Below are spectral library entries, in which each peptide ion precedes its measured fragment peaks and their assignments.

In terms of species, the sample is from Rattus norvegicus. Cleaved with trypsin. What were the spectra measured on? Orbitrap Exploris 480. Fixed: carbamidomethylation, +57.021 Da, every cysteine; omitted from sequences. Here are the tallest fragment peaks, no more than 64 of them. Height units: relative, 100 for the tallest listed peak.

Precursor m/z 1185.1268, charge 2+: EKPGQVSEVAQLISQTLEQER
[120.081,4]
[129.102,9]
[136.076,4]
[138.055,3]
[147.113,4]
[175.119,7] = y1
[178.053,2]
[199.181,3]
[204.087,3]
[210.025,4]
[218.710,2]
[226.328,100]
[240.134,3] = b2-H2O
[248.294,2]
[283.140,13] = int(PGQ)
[304.162,3] = y2
[354.215,2]
[361.244,2]
[378.132,2]
[382.209,6] = int(PGQV)
[432.219,2] = y3
[469.241,2] = int(PGQVS)
[478.158,2]
[498.269,2]
[561.260,3] = y4
[580.276,3]
[697.350,6]
[770.414,2]
[775.395,3] = y6
[895.448,2]
[902.717,2]
[916.462,5]
[933.902,2]
[990.485,16] = y8
[999.483,2]
[1009.528,4]
[1047.546,3] = y19-H2O^2+
[1056.551,8] = y19^2+
[1057.058,13] = y19^2+ 13C
[1103.567,8] = y9
[1121.566,2]
[1167.599,2]
[1176.115,9] = precursor-H2O^2+
[1194.641,2]
[1216.652,10] = y10
[1235.623,3]
[1337.662,3]
[1344.711,8] = y11
[1369.204,2]
[1415.744,13] = y12
[1514.813,6] = y13
[1598.764,3]
[1621.793,3]
[1643.853,3] = y14
[1730.886,11] = y15
[1829.965,6] = y16
[2122.025,2]
[2204.546,3]
Certainty: high

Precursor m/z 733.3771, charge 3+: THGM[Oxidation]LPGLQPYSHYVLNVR
[120.081,97]
[129.102,92]
[136.076,42] = imm Y
[147.113,23]
[155.082,20]
[157.134,35]
[167.093,19]
[173.092,15]
[175.119,42] = y1
[185.128,27]
[191.118,19]
[195.088,23]
[207.113,13]
[210.025,12]
[219.113,31]
[226.118,14]
[226.324,58]
[239.114,55] = b2
[242.150,16]
[258.145,16]
[268.165,22] = int(LPG)
[286.176,15]
[288.203,25]
[290.150,15]
[296.135,12] = b3
[316.113,22]
[339.203,16] = int(LQP)
[361.186,12]
[387.151,12]
[396.224,17] = int(PGLQ)
[443.170,14] = b4
[453.219,14]
[501.310,14] = y4
[520.235,23]
[556.255,20] = b5
[600.385,15] = y5
[635.264,12]
[673.340,28]
[697.019,19]
[706.302,36]
[710.328,13] = b7
[728.713,16]
[738.844,23]
[763.448,34] = y6
[777.337,67]
[822.438,31]
[866.920,38]
[881.388,19]
[900.505,28] = y7
[905.431,22]
[958.981,26]
[981.477,15]
[987.539,27] = y8
[1009.505,38]
[1095.584,14]
[1105.505,12]
[1247.654,100] = y10
[1350.742,17]
[1363.592,17]
[1465.918,20]
[1476.681,16]
[1604.776,33]
[1642.870,39] = y14
[1845.917,26]
Certainty: very high

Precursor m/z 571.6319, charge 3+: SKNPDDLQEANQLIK
[120.081,35]
[129.102,100] = y1-H2O
[130.050,6]
[136.076,22]
[147.113,40] = y1
[159.092,31]
[171.149,7]
[172.071,5]
[173.128,6]
[175.119,40]
[178.053,7]
[185.092,6]
[201.123,8]
[210.025,9]
[213.087,7]
[214.118,12] = b4^2+
[215.139,6]
[216.134,18] = b2
[226.118,7]
[226.319,10]
[226.334,17]
[227.103,7]
[240.134,7]
[242.150,9]
[243.109,9]
[244.128,6]
[260.197,11] = y2
[286.153,7]
[303.213,6]
[314.148,7] = int(ANQ)
[328.114,9] = int(PDD)
[329.145,9] = b6^2+
[330.177,11] = b3
[356.194,5] = int(NQL)
[358.151,8]
[373.281,6] = y3
[399.207,7]
[399.238,6]
[415.172,6]
[427.232,7] = b4
[442.157,9] = int(NPDD)
[498.280,8]
[542.259,5] = b5
[543.330,7]
[554.219,7]
[597.355,6]
[615.382,13] = y5
[629.319,23]
[637.318,10]
[637.516,7]
[657.283,34] = b6
[659.935,7]
[660.134,6]
[686.419,24] = y6
[728.387,7]
[742.373,7] = a7
[770.367,10] = b7
[785.408,42]
[815.462,35] = y7
[926.494,17] = y8-NH3
[943.525,7] = y8
[971.488,5]
[1077.579,6]
[1191.698,6]
Certainty: very high

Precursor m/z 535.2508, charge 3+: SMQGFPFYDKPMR
[120.081,73] = imm F
[129.102,44]
[136.076,15] = imm Y
[143.081,100]
[143.118,6]
[147.113,15]
[157.134,3]
[158.092,22] = y1-NH3
[171.076,3]
[171.113,5]
[171.149,5]
[173.129,4]
[175.119,17] = y1
[177.102,12]
[183.149,3]
[185.165,3]
[186.087,20] = int(QG)
[191.085,55] = a2
[191.117,3]
[201.123,6]
[215.139,5]
[216.097,3]
[217.134,27] = int(FP-CO)
[219.080,12] = b2
[226.119,3]
[226.322,9]
[229.097,4]
[229.118,3]
[230.077,3]
[242.150,7]
[245.128,16] = int(FP)
[251.151,3]
[299.062,7]
[333.156,14] = int(QGF)
[351.845,4]
[403.212,22] = y3
[408.191,3] = int(PFY)
[413.182,3]
[415.036,3]
[456.556,5]
[479.237,6]
[500.265,6]
[523.219,9] = int(PFYD)
[527.263,56] = y8^2+
[531.307,38] = y4
[599.350,6]
[646.334,21] = y5
[651.311,3] = int(PFYDK)
[684.332,4] = y11-H2O^2+
[708.382,3]
[708.882,8]
[714.434,4]
[740.415,6]
[749.395,4]
[809.397,40] = y6
[898.546,4]
[956.466,35] = y7
[1039.613,3]
[1053.518,48] = y8
[1154.643,3]
[1200.588,5] = y9
[1268.685,4]
[1368.644,12] = y11-NH3
[1487.791,3]
Certainty: very high